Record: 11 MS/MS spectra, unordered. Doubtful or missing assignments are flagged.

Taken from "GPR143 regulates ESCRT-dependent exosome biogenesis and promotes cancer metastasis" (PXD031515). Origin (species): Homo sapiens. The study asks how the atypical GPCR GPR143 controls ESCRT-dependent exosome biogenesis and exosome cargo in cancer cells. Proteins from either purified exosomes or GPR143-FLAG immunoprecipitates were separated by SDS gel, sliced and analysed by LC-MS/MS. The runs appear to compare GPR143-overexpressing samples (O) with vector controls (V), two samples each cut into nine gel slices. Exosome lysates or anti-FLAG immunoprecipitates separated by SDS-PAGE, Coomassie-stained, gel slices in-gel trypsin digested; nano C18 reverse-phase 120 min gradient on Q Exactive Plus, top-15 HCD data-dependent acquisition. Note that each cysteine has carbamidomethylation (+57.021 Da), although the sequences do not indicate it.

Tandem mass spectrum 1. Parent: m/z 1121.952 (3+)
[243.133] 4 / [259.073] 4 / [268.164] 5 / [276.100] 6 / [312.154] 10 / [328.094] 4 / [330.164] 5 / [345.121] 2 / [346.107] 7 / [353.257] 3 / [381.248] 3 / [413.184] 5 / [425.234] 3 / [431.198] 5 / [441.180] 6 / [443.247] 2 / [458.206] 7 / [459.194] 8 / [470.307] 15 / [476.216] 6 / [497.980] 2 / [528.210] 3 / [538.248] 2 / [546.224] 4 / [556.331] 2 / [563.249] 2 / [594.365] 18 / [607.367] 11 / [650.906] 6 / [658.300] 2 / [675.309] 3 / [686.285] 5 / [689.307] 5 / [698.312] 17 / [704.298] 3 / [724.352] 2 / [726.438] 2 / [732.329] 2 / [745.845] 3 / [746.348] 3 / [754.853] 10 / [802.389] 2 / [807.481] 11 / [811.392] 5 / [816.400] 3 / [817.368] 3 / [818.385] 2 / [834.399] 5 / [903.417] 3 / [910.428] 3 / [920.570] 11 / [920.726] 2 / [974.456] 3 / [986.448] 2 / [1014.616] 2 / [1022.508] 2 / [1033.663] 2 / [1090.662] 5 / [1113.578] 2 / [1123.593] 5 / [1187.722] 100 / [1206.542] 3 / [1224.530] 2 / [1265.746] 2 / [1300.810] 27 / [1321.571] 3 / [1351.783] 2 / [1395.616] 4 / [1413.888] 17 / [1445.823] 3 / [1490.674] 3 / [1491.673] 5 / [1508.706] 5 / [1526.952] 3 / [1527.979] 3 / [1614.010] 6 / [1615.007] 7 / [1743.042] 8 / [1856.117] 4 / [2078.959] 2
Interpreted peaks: y4 = 470.307, y5 +H = 607.367, y7 +SI = 807.481, y8 +I = 920.570, y9 +I = 1033.663, y10 +G = 1090.662, y11 +P = 1187.722, y11++ = 594.365, y12 +L = 1300.810, y12++ = 650.906, y13 +I = 1413.888, y14 +L = 1526.952, y15 +S = 1614.010, y16 +E = 1743.042, y17 +I = 1856.117, b2 +QM[Oxidation] = 276.100, b4 +SI = 476.216, b5 +S = 563.249, b8 +TGL = 834.399, b14 = 1395.616, b15 +I = 1508.706, b2-NH3 = 259.073, b3-H2O = 345.121, b3-NH3 = 346.107, b4-H2O = 458.206, b4-NH3 = 459.194, b5-NH3 = 546.224, b7-NH3 = 704.298, b8-H2O = 816.400, b8-NH3 = 817.368, b9-H2O = 903.417, b10-H2O = 974.456, b12-H2O = 1206.542, b13-NH3 = 1321.571, b15-H2O = 1490.674, b15-NH3 = 1491.673, internal IE = 243.133, internal LPG = 268.164, internal IES-H2O = 312.154, internal IES = 330.164, internal ILPG = 381.248, internal IIES = 443.247, b8-NH3 isotope = 818.385, y14 isotope = 1527.979, y15 isotope = 1615.007
Assignment: QM[Oxidation]SISTGLSATMNGIIESLILPGIISIHPVVR - 99%
Protein match: Condensin complex subunit 3 (NCAPG, Q9BPX3)
Position in protein: 570-601

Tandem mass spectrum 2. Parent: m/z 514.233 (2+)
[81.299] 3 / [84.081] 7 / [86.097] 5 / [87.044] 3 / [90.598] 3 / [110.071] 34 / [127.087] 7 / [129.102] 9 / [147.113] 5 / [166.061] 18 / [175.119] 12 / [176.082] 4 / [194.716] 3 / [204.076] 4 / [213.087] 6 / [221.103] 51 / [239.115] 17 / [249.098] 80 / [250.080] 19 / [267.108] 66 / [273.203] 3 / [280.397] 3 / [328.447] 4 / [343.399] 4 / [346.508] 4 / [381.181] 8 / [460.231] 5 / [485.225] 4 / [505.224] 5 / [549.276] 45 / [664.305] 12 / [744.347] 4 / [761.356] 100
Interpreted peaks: no ion series assigned
Assignment: no reliable match

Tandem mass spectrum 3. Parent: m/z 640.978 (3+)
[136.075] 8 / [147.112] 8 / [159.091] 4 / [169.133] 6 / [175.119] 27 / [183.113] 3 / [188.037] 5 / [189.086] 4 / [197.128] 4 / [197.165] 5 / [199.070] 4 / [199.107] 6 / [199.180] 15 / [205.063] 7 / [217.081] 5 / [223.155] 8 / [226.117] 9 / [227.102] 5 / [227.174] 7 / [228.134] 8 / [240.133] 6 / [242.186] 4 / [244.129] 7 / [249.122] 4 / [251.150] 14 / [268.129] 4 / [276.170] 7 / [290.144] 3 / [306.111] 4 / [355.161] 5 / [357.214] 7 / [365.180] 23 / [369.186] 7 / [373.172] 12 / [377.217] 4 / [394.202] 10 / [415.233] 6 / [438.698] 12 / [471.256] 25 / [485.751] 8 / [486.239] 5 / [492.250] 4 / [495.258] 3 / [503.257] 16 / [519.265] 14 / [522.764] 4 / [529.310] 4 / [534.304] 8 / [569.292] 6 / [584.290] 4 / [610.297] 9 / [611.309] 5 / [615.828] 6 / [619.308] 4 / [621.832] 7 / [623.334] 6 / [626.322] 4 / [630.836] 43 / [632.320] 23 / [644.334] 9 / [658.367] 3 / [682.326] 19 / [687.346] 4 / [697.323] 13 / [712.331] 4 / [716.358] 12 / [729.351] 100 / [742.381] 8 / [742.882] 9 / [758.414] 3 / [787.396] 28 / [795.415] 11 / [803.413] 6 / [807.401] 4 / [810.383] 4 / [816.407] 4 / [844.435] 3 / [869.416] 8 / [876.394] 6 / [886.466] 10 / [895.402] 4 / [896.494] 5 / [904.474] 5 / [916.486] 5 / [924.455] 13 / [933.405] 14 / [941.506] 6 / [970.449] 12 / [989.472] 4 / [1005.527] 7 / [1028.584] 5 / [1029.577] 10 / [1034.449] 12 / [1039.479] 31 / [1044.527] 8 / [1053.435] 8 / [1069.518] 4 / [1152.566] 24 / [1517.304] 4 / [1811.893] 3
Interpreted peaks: y1 +R = 175.119, y2 +D = 290.144, y4 +NV = 503.257, y6 +PE = 729.351, y6++ = 365.180, y7 +M[Oxidation] = 876.394, y7++ = 438.698, y8 +G = 933.405, y9 +T = 1034.449, b2 +DK = 244.129, b3 +E = 373.172, b5 +PV = 569.292, b6 +F = 716.358, b7 +A = 787.396, b7++ = 394.202, b8 +V = 886.466, b10 +TG = 1044.527, b10++ = 522.764, y4-NH3 = 486.239, y6-NH3 = 712.331, y8-CH4SO = 869.416, y9-CH4SO = 970.449, y10-CH4SO = 1069.518, b2-H2O = 226.117, b2-NH3 = 227.102, b3-H2O = 355.161, b9-NH3++ = 485.751, precursor-CH4SO+++ = 619.308, internal PV-CO = 169.133, internal PV = 197.128, internal GM[Oxidation] = 205.063, internal TGM[Oxidation] = 306.111, internal PVFA = 415.233
Assignment: DKEPVFAVTGM[Oxidation]PENVDR at M+1 - 99%
Protein match: RNA-binding protein MEX3D (MEX3D, Q86XN8)
Position in protein: 313-329

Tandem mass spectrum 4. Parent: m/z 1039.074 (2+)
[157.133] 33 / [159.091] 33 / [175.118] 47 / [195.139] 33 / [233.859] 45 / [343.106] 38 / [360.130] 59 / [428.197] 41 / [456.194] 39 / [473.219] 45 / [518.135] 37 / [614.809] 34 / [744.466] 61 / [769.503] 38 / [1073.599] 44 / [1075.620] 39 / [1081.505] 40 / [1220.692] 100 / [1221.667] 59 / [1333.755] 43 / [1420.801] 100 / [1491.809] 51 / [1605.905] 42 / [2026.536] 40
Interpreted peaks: no ion series assigned
Assignment: unidentified

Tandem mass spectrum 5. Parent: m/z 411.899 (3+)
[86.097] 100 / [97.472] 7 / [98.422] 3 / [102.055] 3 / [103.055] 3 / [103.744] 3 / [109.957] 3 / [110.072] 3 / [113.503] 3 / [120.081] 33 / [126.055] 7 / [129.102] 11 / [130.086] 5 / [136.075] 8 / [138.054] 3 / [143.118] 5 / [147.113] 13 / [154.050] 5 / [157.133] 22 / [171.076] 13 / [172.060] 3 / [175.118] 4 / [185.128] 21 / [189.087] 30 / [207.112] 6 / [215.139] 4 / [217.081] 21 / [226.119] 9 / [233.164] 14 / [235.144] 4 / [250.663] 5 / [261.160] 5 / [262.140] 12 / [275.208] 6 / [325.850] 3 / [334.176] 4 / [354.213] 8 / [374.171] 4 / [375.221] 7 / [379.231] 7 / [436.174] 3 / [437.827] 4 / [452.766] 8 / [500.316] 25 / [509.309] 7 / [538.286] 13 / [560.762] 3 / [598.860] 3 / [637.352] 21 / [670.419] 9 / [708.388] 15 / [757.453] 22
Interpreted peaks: no ion series assigned
Assignment: unknown

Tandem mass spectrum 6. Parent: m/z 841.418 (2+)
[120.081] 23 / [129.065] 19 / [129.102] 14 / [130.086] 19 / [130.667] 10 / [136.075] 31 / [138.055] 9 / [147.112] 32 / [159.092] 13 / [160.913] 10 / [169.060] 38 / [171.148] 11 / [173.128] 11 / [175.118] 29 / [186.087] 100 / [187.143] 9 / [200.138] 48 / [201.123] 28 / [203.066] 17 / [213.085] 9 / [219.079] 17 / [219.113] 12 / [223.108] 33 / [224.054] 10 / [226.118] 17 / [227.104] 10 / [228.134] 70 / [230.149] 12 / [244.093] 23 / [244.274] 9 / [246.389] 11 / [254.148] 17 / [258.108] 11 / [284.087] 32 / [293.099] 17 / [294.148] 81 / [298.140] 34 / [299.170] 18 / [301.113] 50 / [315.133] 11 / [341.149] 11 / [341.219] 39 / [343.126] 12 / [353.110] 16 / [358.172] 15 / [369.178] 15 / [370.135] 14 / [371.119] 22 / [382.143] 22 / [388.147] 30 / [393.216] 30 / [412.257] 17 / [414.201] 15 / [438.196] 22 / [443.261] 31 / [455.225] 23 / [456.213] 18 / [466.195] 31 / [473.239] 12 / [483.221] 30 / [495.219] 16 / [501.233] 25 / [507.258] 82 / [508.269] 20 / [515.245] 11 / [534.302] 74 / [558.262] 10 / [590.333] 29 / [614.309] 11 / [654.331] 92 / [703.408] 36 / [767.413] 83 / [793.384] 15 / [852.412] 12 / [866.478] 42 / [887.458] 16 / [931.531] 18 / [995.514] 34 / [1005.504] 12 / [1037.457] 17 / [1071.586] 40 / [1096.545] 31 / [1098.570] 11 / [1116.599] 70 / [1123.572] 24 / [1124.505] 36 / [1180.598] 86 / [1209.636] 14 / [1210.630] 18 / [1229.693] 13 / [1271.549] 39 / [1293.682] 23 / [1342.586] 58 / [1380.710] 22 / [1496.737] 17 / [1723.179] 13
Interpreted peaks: y1 +K = 147.112, y2 +M[Oxidation] = 294.148, y3 +V = 393.216, y4 +N = 507.258, y5 +F = 654.331, y6 +L = 767.413, y7 +V = 866.478, y8 +E = 995.514, y9 +Q = 1123.572, y10 +G = 1180.598, y11 +L = 1293.682, y12 +S = 1380.710, b2 +GQ = 186.087, b3 +D = 301.113, b4 +S = 388.147, b5 +L = 501.233, b6 +G = 558.262, y1-H2O = 129.102, y1-NH3 = 130.086, y2-CH4SO = 230.149, y4-CH4SO = 443.261, y5-CH4SO = 590.333, y6-CH4SO = 703.408, y8-CH4SO = 931.531, y10-CH4SO = 1116.599, y11-CH4SO = 1229.693, b2-NH3 = 169.060, b3-NH3 = 284.087, b4-H2O = 370.135, b4-NH3 = 371.119, b5-H2O = 483.221, a5 = 473.239, internal SL-CO = 173.128, internal SL = 201.123, internal DS = 203.066, internal QD = 244.093, internal QE = 258.108, internal LGQ = 299.170, internal GQE = 315.133, internal GQEV = 414.201, F immonium = 120.081, y4 isotope = 508.269
Assignment: GQDSLGQEVLFNVM[Oxidation]K at M+1 - 99%
Protein match: EVI5-like protein (EVI5L, Q96CN4)
Position in protein: 170-184

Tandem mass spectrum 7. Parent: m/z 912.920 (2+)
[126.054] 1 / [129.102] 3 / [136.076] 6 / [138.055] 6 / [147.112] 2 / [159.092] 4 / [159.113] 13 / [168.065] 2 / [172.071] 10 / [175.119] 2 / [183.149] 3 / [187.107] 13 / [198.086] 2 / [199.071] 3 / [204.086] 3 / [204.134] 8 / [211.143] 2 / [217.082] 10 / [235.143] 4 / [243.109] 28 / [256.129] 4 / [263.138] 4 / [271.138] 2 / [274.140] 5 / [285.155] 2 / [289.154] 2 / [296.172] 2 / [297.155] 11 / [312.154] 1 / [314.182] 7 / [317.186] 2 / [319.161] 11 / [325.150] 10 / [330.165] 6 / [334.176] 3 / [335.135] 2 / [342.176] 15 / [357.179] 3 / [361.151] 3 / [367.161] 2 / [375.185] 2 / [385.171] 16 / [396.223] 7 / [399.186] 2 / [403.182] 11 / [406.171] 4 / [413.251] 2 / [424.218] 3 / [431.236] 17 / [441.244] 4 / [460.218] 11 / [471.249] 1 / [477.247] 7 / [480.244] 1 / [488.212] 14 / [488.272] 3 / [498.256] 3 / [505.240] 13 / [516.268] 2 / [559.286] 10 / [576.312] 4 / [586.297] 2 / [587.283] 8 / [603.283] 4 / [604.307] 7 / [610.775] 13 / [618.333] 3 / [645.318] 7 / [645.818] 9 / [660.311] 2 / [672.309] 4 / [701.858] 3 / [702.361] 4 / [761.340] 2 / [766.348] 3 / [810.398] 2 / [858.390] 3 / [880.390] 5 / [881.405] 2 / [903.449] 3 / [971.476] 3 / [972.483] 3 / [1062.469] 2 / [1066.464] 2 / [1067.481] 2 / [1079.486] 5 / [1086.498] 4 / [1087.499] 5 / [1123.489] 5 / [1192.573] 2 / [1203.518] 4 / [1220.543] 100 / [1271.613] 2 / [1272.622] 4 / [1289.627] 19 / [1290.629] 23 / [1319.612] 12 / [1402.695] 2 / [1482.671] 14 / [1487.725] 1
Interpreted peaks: no ion series assigned
Assignment: no confident match

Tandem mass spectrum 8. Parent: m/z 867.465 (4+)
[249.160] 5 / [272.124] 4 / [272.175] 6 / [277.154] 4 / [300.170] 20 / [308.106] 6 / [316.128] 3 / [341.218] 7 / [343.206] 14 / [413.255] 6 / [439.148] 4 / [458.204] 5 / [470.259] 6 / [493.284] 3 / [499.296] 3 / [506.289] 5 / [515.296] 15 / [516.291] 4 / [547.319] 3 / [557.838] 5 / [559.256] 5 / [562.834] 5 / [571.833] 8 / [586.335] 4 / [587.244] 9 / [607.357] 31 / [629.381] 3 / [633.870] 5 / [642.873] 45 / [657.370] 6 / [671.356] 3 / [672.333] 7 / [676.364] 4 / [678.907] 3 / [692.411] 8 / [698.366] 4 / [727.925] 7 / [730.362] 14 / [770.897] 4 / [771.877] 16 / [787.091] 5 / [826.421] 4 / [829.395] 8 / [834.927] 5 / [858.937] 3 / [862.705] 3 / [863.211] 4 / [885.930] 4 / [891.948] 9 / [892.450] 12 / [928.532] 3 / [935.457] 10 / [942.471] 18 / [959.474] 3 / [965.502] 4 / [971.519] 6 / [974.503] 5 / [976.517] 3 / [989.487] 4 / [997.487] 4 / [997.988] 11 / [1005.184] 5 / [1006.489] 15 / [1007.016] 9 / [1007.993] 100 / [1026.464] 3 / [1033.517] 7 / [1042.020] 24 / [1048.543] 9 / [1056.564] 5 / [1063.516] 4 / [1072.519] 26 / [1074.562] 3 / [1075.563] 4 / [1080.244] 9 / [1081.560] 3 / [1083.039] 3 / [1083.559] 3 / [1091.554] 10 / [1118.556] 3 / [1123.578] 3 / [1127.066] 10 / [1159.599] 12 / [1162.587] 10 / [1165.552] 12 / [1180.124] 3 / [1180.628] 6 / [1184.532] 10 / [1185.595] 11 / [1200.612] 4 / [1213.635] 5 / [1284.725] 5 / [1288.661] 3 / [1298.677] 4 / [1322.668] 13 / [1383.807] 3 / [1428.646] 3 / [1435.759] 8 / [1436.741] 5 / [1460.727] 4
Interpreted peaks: y5 = 547.319, y6 +E = 676.364, y8 +CV = 935.457, y9 +L = 1048.543, y10 +H = 1185.595, y11 +L = 1298.677, y13++ +NQ = 770.897, y14++ +Q = 834.927, y15++ +N = 891.948, y16++ +T = 942.471, y17++ +Q = 1006.489, y18++ +A = 1042.020, y19++ +V = 1091.554, y20++ +A = 1127.066, y21++ +A = 1162.587, y24+++ +HTL = 892.450, y29+++ = 1080.244, b3 +VQL = 341.218, b8 = 928.532, b9++ +T = 515.296, b10++ +L = 571.833, b11++ +A = 607.357, b12 +A = 1284.725, b12++ = 642.873, b13 +V = 1383.807, b13++ = 692.411, b14++ +A = 727.925, y14-NH3++ = 826.421, y17-H2O++ = 997.487, y17-NH3++ = 997.988, y18-NH3++ = 1033.517, y19-NH3++ = 1083.039, y20-NH3++ = 1118.556, b9-H2O++ = 506.289, b10-H2O++ = 562.834, b12-H2O++ = 633.870, b20-H2O++ = 1075.563, precursor-H2O++++ = 862.705, internal TNQN = 458.204, y19-NH3++ isotope = 1083.559
Assignment: VQLLSHLHTLAAVAQTNQNQLHLCVESTALR at M+1 - 99%
Protein match: Mediator of RNA polymerase II transcription subunit 23 (MED23, Q9ULK4)
Position in protein: 621-651

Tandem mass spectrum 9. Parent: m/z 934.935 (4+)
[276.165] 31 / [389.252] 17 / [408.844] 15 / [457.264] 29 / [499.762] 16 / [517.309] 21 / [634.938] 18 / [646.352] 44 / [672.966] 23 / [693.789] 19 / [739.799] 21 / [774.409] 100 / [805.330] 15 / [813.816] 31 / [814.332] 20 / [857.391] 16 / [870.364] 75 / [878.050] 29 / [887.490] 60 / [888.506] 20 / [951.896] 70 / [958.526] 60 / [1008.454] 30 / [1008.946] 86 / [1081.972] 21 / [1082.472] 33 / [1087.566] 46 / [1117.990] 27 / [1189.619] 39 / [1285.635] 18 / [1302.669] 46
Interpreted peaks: no ion series assigned
Assignment: unknown

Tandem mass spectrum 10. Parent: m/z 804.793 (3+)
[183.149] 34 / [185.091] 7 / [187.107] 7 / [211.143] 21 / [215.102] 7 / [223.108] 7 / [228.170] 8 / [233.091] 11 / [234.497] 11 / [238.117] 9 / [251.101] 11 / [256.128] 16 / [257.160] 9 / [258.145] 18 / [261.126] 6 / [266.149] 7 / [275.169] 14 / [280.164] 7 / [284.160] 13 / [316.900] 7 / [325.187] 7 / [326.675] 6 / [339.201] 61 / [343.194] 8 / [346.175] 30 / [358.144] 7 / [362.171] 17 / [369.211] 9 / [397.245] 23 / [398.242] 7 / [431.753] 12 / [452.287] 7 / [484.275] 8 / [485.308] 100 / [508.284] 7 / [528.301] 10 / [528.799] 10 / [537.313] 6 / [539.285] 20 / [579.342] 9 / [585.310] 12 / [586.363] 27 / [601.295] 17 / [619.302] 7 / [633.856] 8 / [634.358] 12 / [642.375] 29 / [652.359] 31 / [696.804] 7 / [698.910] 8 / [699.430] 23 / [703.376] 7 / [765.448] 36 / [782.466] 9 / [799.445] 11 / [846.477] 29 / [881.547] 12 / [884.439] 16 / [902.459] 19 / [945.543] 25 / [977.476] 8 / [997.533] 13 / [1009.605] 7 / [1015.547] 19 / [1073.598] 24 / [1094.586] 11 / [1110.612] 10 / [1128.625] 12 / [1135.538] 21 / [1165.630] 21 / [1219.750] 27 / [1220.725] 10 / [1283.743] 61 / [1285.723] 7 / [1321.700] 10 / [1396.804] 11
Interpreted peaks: y2 +QK = 275.169, y4 +PL = 485.308, y5 +T = 586.363, y6 +L = 699.430, y7 +M[Oxidation] = 846.477, y8 +V = 945.543, y9 +Q = 1073.598, y9++ = 537.313, y11 +PI = 1283.743, y11++ = 642.375, y12 +L = 1396.804, y12++ = 698.910, b2 +YS = 251.101, b6 = 619.302, b9 +PSV = 902.459, b10 +I = 1015.547, b11 +L = 1128.625, y2-H2O = 257.160, y2-NH3 = 258.145, y7-CH4SO = 782.466, y8-CH4SO = 881.547, y9-CH4SO = 1009.605, y9-H2O++ = 528.301, y9-NH3++ = 528.799, y11-CH4SO = 1219.750, y11-NH3++ = 633.856, b2-H2O = 233.091, b3-H2O = 346.175, b6-H2O = 601.295, b9-H2O = 884.439, b10-H2O = 997.533, b11-H2O = 1110.612, a2 = 223.108, internal LP-CO = 183.149, internal SP = 185.091, internal SV = 187.107, internal LP = 211.143, internal PAS-H2O = 238.117, internal PAS = 256.128, internal M[Oxidation]L = 261.126, internal PSV-H2O = 266.149, internal PSV = 284.160, internal PIQ = 339.201, internal M[Oxidation]LT = 362.171, internal SLPA = 369.211, internal PSVI = 397.245, internal LPIQ = 452.287, internal PASPSV = 539.285, internal PIQVM[Oxidation] = 585.310, internal PSVI isotope = 398.242, y11-NH3++ isotope = 634.358
Assignment: YSLPASPSVILPIQVM[Oxidation]LTPLQK at M+1 - 99%
Protein match: RAD50-interacting protein 1 (RINT1, Q6NUQ1)
Position in protein: 294-315

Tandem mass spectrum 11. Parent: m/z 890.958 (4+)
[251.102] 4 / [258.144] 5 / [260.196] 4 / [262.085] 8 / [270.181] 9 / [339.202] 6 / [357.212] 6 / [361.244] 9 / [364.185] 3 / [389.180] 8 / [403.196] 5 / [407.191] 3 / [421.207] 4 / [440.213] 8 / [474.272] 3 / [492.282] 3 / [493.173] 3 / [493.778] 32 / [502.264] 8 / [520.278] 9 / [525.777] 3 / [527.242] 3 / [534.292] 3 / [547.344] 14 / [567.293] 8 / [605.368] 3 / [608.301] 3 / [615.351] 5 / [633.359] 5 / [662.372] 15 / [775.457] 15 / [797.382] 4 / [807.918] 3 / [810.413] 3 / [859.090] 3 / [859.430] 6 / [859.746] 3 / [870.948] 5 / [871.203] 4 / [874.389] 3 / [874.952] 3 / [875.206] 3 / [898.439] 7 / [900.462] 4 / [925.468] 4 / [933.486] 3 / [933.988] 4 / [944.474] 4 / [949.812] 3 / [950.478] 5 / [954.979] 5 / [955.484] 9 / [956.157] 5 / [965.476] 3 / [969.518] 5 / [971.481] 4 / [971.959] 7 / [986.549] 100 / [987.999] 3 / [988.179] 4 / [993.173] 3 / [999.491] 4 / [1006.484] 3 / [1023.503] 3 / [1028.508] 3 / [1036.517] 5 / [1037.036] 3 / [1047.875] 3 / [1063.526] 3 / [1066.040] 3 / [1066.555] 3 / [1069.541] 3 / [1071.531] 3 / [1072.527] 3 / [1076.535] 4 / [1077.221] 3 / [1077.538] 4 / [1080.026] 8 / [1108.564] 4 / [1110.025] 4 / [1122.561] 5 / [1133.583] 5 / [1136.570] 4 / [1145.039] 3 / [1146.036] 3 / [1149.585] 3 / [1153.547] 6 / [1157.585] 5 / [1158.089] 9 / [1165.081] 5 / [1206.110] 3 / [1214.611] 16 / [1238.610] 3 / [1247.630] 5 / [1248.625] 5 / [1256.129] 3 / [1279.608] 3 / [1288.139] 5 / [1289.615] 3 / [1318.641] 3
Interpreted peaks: no ion series assigned
Assignment: no reliable match